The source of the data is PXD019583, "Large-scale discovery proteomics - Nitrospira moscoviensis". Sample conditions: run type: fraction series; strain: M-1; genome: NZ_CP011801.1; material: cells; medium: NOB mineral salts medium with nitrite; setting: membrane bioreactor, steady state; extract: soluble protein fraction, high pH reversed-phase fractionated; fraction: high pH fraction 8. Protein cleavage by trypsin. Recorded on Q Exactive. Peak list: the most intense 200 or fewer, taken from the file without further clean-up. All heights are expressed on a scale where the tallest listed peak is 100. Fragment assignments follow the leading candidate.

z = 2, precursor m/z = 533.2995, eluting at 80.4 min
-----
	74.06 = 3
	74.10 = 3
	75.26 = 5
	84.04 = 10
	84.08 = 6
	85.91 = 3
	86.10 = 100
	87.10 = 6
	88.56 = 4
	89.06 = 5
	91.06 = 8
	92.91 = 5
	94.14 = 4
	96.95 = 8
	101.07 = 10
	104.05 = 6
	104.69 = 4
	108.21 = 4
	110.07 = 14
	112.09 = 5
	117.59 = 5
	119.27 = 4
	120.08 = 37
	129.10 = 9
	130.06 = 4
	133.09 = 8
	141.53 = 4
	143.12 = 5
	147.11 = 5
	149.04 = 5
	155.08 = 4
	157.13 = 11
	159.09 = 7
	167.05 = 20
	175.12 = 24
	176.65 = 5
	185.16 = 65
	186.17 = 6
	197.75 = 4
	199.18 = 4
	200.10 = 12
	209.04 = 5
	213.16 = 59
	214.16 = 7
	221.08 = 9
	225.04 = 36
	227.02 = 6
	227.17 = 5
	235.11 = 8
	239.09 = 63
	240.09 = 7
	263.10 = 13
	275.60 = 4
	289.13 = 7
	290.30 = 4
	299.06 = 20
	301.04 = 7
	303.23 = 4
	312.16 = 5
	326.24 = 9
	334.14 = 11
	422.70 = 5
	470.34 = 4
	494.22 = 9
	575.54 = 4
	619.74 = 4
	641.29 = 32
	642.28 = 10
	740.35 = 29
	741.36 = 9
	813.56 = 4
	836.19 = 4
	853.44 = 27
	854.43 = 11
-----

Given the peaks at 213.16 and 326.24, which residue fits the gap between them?
The two peaks differ by 113.08; this matches leucine or isoleucine (L/I), residue mass 113.08.

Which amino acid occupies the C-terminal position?
The residue is arginine (R).

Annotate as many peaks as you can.
* 175.12 = y1 +R
* 494.22 = y4 +GMM
* 641.29 = y5 +F
* 740.35 = y6 +V
* 853.44 = y7 +L
* 213.16 = b2 +VL
* 326.24 = b3 +L
* 289.13 = y2-17
* 185.16 = a2
* 199.18 = int(LL-28)
* 227.17 = int(LL)
* 86.10 = L/I immonium
* 104.05 = M immonium
* 112.09 = R-17 immonium
* 120.08 = F immonium
* 87.10 = L/I immonium 13C
* 186.17 = a2 13C
* 214.16 = b2 13C
* 741.36 = y6 13C
* 854.43 = y7 13C

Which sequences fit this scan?
VLLVFGMMR, 0.99

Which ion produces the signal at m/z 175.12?
The signal at m/z 175.12 is annotated y1: the last residue (R), charge 1+.

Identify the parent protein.
Dihydrofolate synthase/folylpolyglutamate synthase (folC, A0A0K2GAG2), residues 331 to 339.